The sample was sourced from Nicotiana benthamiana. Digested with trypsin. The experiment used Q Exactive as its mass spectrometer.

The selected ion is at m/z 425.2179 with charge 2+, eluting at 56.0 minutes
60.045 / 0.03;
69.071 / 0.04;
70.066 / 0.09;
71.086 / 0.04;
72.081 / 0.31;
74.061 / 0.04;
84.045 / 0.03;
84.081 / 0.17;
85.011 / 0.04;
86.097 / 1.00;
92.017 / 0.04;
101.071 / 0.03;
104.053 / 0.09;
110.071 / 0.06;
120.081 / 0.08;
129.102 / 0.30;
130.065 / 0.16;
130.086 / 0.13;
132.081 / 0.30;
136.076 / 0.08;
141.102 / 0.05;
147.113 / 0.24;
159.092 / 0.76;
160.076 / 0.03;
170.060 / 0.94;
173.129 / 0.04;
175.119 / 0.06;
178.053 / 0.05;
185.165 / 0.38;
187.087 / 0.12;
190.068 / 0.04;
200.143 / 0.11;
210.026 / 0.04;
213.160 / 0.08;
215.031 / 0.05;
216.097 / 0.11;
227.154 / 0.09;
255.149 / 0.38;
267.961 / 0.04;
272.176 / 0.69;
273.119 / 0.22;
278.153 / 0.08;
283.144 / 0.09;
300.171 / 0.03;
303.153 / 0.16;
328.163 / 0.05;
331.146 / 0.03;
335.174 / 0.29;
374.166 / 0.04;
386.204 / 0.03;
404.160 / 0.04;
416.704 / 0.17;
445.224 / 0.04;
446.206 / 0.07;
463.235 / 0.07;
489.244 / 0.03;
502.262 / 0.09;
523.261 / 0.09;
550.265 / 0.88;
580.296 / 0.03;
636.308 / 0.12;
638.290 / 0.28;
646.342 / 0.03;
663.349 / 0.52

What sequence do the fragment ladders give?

Charge 2+ and m/z 425.2179 put the neutral mass of the precursor at 848.421 Da.

Stepping through the y ions from the C-terminus, beginning from water plus a proton (19.018):
y1 147.113: +128.095 = K
y2 278.153: +131.040 = M
y3 335.174: +57.021 = G
y4 463.235: +128.061 = Q
y5 550.265: +87.030 = S
y6 663.349: +113.084 = L/I
Step from the last y ion to MH+: 186.08 = W

Record: peptide WISQGMK, matched; mass 848.421 Da, calculated. The ladders do not distinguish L from I.

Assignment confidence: 0.99
Fragment assignments:
- 60.045: imm(S)
- 84.045: imm(Q-NH3)
- 84.081: imm(K-NH3)
- 86.097: imm(L/I)
- 101.071: imm(Q)
- 104.053: imm(M)
- 129.102: y1-H2O
- 130.086: y1-NH3
- 147.113: y1
- 159.092: imm(W)
- 216.097: internal SQ
- 272.176: a2
- 273.119: internal SQG
- 278.153: y2
- 300.171: b2
- 335.174: y3
- 386.204: internal ISQG
- 404.160: internal SQGM
- 416.704: precursor-NH3++
- 445.224: y4-H2O
- 446.206: y4-NH3
- 463.235: y4
- 550.265: y5
- 663.349: y6